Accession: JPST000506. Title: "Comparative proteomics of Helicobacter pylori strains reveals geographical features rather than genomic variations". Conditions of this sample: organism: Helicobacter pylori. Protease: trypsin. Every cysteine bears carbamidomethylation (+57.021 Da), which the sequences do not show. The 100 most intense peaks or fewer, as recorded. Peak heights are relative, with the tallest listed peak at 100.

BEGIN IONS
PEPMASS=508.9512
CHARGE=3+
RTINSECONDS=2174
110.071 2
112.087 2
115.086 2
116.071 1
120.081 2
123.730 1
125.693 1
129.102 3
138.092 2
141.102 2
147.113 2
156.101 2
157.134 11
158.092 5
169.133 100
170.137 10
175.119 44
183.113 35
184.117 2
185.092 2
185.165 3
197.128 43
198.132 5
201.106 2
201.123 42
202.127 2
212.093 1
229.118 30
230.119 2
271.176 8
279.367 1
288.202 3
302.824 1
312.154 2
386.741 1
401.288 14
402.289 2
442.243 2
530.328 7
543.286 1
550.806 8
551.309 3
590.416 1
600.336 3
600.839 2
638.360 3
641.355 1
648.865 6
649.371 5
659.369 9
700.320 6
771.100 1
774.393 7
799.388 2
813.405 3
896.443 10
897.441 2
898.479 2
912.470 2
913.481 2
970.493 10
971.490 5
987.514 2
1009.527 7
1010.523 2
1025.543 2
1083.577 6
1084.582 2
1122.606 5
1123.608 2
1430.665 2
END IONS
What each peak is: 175.119 = y1 | 288.202 = y2 | 401.288 = y3 | 530.328 = y4 | 659.369 = y5 | 774.393 = y6 | 987.514 = y8 | 550.806 = y9^2 | 600.336 = y10^2 | 648.865 = y11^2 | 229.118 = b2 | 158.092 = y1-NH3 | 271.176 = y2-NH3 | 641.355 = y5-H2O | 912.470 = y7-H2O | 970.493 = y8-NH3 | 1083.577 = y9-NH3 | 201.123 = a2 | 169.133 = internal-PV-CO | 197.128 = internal-PV | 312.154 = internal-DPV | 442.243 = internal-IGRD | 638.360 = internal-PVIGRD | 112.087 = R-NH3 immonium | 170.137 = internal-PV-CO+i | 198.132 = internal-PV+i | 202.127 = a2+i | 230.119 = b2+i | 402.289 = y3+i | 551.309 = y9^2+i | 600.839 = y10^2+i | 649.371 = y11^2+i | 913.481 = y7-H2O+i | 971.490 = y8-NH3+i | 1084.582 = y9-NH3+i
Sequence: LDPVIGRDEEIIR (99%)
Modifications: none
Calculated mass: 1523.8308 Da
Bonds covered: 10 of 12
Species: Helicobacter pylori
Measured neutral mass: 1523.832 Da